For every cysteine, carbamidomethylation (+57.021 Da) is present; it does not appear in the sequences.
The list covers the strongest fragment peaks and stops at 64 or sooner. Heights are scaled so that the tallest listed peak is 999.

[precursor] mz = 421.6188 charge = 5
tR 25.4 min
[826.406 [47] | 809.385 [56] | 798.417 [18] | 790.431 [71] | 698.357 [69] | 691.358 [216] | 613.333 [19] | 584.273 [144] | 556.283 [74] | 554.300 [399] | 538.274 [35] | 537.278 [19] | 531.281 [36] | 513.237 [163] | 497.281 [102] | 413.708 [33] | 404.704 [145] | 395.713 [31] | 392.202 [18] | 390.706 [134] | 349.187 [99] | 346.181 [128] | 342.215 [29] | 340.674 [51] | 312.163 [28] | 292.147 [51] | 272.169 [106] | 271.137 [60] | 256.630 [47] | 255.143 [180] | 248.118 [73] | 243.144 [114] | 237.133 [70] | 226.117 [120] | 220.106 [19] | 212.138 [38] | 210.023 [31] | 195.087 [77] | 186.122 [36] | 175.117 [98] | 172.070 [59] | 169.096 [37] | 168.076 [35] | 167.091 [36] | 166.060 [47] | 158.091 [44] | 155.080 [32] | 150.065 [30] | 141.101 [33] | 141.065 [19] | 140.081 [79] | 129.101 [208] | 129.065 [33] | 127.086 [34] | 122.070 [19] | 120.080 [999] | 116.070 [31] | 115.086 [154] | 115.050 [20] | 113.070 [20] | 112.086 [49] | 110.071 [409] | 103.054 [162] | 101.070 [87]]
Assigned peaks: {"y1+": 175.12, "y2+": 272.17, "y4+": 497.28, "y5+": 554.30, "y6+": 691.36, "y6++": 346.18, "y7+": 790.43, "y7++": 395.71, "b7+": 698.36, "b8+": 826.41, "b8++": 413.71, "y2-NH3+": 255.14, "y5-NH3+": 537.28, "b2-H2O+": 168.08, "b5-NH3+": 513.24, "b5-H2O++": 256.63, "b6-NH3+": 584.27, "b6-H2O++": 292.15, "b7-H2O++": 340.67, "b8-NH3+": 809.39, "b8-H2O++": 404.70, "a1+": 101.07, "a2+": 158.09, "a8+": 798.42, "internal GG": 115.05, "internal GP-CO": 127.09, "internal AG": 129.07, "internal AP-CO": 141.10, "internal GP": 155.08, "internal HG-CO": 167.09, "internal AP": 169.10, "internal GGG": 172.07, "internal HG": 195.09, "internal PQ": 226.12, "internal VH": 237.13, "internal GGGV": 271.14, "imm H": 110.07, "imm R-NH3": 112.09, "imm F": 120.08}
Suggested sequence: QGSTRAPQFAGGGVVHGPQPR, probability 90%
Calculated monoisotopic mass: 2103.0722 Da
Error: -6.9 ppm
Explained intensity: 74%
Backbone bonds with an ion: 8 of 20
Species: Streptomyces coelicolor
Order not fixed by the main ion series: Q1-P7, F9-V14, P18-Q19

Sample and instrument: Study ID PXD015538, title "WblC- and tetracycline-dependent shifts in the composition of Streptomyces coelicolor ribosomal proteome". This one is from Streptomyces coelicolor A3(2). Sample conditions: strain: A3(2); material: 70S ribosome fraction; genotype: wblC deletion mutant; treatment: tetracycline; dose: 0.25 µg/ml; time: 2 h. The digestion used trypsin. For these measurements the instrument was Q Exactive and fragmentation was done by HCD.